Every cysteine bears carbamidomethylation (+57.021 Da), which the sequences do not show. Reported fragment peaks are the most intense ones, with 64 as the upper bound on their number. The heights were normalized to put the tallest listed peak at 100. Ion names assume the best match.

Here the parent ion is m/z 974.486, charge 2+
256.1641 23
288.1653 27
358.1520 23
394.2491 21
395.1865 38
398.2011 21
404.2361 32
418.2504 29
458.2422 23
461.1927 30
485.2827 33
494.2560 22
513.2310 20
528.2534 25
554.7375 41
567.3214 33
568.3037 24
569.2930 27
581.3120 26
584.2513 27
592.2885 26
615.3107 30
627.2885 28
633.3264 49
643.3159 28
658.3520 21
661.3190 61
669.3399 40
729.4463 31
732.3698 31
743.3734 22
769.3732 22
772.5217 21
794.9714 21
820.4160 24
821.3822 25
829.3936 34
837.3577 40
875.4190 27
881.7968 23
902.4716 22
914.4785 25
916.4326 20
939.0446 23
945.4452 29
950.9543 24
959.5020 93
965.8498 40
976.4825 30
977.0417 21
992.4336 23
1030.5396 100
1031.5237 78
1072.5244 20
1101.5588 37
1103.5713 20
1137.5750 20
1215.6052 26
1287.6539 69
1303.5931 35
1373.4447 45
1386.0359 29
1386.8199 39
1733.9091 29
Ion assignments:
mz,ion
1030.54,y9
959.50,y8
1287.65,y11
661.32,b6
633.33,a6
1101.56,y10
1303.59,b12
829.39,b7-H2O
404.24,y3
643.32,b6-H2O
458.24,int SLWA
902.47,y7
Best match: TMLDSLWAAGQELQAWK - fairly high, 90%
Modified residues: none
Molecular formula: C88H134N22O26S
Theoretical neutral mass: 1946.9560 Da
Bonds covered: 7 of 16
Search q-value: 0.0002
Protein: Triokinase/FMN cyclase (TKFC, Q3LXA3)
Taxon: Homo sapiens
Neutral mass: 1946.957 Da

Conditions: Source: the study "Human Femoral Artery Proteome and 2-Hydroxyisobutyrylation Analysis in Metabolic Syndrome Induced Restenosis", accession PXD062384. Species sampled: Homo sapiens. The protein sample was treated with trypsin for digestion. Instrument | timsTOF Pro. These are deconvoluted peaks, so an ion of higher charge, the precursor included, can appear at its 1+ m/z.